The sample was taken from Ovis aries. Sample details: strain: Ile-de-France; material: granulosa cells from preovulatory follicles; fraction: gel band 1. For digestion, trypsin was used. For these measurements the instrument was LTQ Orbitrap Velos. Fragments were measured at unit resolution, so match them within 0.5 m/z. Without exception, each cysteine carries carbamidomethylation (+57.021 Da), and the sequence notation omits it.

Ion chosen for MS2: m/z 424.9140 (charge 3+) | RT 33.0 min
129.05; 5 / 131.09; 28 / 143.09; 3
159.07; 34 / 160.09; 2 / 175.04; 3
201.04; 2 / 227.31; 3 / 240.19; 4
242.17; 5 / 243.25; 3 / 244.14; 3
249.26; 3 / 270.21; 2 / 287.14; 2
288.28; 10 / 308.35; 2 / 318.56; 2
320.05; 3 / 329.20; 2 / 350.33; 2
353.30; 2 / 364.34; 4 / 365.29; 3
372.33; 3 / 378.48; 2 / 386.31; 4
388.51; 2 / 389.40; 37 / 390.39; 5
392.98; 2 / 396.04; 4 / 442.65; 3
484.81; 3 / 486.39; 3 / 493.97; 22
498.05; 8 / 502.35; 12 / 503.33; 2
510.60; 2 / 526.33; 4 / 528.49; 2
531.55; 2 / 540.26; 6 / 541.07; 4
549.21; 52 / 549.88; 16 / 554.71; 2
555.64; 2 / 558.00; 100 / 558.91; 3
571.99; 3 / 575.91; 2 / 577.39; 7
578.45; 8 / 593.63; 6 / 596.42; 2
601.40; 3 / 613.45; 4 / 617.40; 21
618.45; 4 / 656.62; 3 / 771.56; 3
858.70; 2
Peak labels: [(288.28, "y2"), (389.40, "y3"), (502.35, "y4"), (617.40, "y5"), (493.97, "y8²⁺"), (558.00, "y9²⁺"), (159.07, "b2"), (287.14, "b3"), (528.49, "b5"), (771.56, "b7"), (386.31, "b7²⁺"), (549.88, "b10²⁺"), (131.09, "a2"), (390.39, "y3 isotope"), (503.33, "y4 isotope"), (618.45, "y5 isotope")]
ID: SAQKLQDLTLR, probability 99%
PTMs: none
Chemical formula: C54H97N17O18
Calculated mass: 1271.7197 Da
Precursor error: +0.3 ppm
Explained intensity: 60%
Backbone bonds with an ion: 8 of 10
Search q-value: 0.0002
Observed mass: 1271.720 Da